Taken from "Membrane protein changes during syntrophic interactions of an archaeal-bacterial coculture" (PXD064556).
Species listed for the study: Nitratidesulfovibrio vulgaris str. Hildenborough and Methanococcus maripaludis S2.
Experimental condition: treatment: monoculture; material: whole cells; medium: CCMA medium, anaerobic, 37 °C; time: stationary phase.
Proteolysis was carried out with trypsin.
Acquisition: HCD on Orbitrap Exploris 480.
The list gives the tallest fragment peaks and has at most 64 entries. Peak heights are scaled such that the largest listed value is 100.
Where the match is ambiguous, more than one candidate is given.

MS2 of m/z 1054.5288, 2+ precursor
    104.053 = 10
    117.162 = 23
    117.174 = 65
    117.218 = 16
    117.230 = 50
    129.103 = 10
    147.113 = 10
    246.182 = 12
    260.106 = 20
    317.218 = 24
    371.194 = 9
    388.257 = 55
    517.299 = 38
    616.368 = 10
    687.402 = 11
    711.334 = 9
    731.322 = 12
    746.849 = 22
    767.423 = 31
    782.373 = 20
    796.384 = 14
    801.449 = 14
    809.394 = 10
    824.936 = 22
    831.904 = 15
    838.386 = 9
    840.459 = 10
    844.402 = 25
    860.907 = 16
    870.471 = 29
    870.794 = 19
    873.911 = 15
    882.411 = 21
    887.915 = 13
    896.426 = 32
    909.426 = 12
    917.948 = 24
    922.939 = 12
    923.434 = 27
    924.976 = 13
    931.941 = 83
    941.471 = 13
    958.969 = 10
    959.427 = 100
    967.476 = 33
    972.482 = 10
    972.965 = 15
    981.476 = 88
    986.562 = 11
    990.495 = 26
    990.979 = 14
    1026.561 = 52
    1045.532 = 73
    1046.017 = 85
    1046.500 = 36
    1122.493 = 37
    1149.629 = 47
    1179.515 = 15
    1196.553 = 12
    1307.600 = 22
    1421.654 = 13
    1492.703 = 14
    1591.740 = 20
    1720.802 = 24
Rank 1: MQAEDRIDYGKNAVEAAVK, probability 99%
PTMs: none; Elemental formula: C89H146N26O31S; Precursor error: +3.0 ppm; Backbone bonds with an ion: 16 of 18; Source protein: 6,7-dimethyl-8-ribityllumazine synthase (ribH, P61730); Species: Methanococcus maripaludis; Precursor neutral mass: 2107.043 Da; Residues the ladder does not order: M1-Q2, A3-E4
Peaks accounted for: 104.053: imm. M, 129.103: y1-H2O, 147.113: y1, 246.182: y2, 260.106: b2, 317.218: y3, 371.194: internal-AVEA, 388.257: y4, 517.299: y5, 616.368: y6, 687.402: y7, 711.334: b12^2, 731.322: b6, 746.849: b13^2, 767.423: y14^2, 796.384: b14^2, 801.449: y8, 824.936: y15^2, 844.402: b7, 860.907: b15^2, 887.915: b16-NH3^2, 896.426: b16^2, 922.939: b17-H2O^2, 923.434: b17-NH3^2, 924.976: y17^2, 931.941: b17^2, 959.427: b8, 972.965: b18-NH3^2, 981.476: b18^2, 986.562: y10, 1045.532: precursor-H2O^2, 1046.017: precursor-NH3^2, 1122.493: b9, 1149.629: y11, 1179.515: b10, 1307.600: b11, 1421.654: b12, 1492.703: b13, 1720.802: b15